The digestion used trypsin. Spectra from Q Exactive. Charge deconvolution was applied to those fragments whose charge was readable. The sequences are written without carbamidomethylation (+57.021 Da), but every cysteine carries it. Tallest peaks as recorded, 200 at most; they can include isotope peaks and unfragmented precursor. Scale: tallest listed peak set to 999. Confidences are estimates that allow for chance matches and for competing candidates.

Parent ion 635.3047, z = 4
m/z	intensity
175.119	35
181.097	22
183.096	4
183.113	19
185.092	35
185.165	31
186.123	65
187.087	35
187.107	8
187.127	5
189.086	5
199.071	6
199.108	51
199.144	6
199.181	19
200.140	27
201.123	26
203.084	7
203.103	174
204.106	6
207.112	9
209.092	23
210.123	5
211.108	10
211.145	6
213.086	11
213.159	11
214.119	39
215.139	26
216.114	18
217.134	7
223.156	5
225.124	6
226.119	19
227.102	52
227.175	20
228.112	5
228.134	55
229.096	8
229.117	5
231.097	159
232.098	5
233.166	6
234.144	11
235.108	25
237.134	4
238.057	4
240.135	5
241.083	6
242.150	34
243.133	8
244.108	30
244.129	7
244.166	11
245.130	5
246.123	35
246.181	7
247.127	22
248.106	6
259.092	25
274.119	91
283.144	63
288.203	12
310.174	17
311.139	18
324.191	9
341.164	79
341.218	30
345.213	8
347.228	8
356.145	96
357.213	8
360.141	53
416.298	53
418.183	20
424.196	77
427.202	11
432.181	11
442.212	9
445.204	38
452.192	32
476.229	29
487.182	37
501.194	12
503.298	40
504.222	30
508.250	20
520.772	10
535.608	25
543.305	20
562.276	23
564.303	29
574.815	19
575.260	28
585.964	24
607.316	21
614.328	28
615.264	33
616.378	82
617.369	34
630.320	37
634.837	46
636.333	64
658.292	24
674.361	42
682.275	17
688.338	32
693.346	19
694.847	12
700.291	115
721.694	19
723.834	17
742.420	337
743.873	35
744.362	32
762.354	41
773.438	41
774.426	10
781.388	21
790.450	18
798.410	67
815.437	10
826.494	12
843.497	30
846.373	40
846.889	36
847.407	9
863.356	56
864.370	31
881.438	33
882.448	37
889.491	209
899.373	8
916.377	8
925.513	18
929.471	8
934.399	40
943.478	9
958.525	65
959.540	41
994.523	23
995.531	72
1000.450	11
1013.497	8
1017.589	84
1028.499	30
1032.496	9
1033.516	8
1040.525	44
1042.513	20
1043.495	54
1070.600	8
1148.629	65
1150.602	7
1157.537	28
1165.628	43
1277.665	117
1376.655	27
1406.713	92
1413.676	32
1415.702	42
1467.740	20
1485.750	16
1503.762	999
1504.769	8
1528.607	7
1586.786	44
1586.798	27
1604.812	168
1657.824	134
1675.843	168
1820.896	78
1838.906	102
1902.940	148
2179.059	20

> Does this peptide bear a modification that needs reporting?
Negative.

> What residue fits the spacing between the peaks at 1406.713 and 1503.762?
Subtraction gives 97.049, which matches the residue mass of proline (P) (97.053).

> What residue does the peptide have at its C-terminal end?
Lysine, symbol K.

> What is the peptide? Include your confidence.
{"TEEPGWYATPEEMKFPNDRLK": "almost certain"}

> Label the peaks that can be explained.
1503.762 [y12], 742.420 [y6], 889.491 [y7], 203.103 [a2], 1604.812 [y13], 1675.843 [y14], 231.097 [b2], 1657.824 [y14-H2O], 1277.665 [y10], 700.291 [b6], 1838.906 [y15], 356.145 [EEP internal], 1406.713 [y11], 1017.589 [y8], 1820.896 [y15-H2O], 1148.629 [y9], 863.356 [b7], 416.298 [y3], 360.141 [b3], 227.102 [EP internal], 199.108 [TP internal], 934.399 [b8], 487.182 [PEEM internal], 743.873 [y12-NH3²⁺], 244.108 [GW internal], 504.222 [PGWY internal], 575.260 [PGWYA internal], 200.140 [y3-NH3²⁺], 1586.798 [y13-H2O], 535.608 [y13³⁺], 235.108 [YA internal], 259.092 [EE internal], 209.092 [EP-H2O internal], 181.097 [TP-H2O internal], 2179.059 [y18], 574.815 [y9²⁺], 216.114 [GW-CO internal], 1485.750 [y12-H2O], 694.847 [y11-H2O²⁺], 213.086 [b2-H2O], 207.112 [YA-CO internal], 1032.496 [y17-H2O²⁺], 1504.769 [y12 isotope], 916.377 [b8-H2O], 217.134 [FP-CO internal], 241.083 [EE-H2O internal], 204.106 [a2 isotope], 245.130 [FP internal], 232.098 [b2 isotope]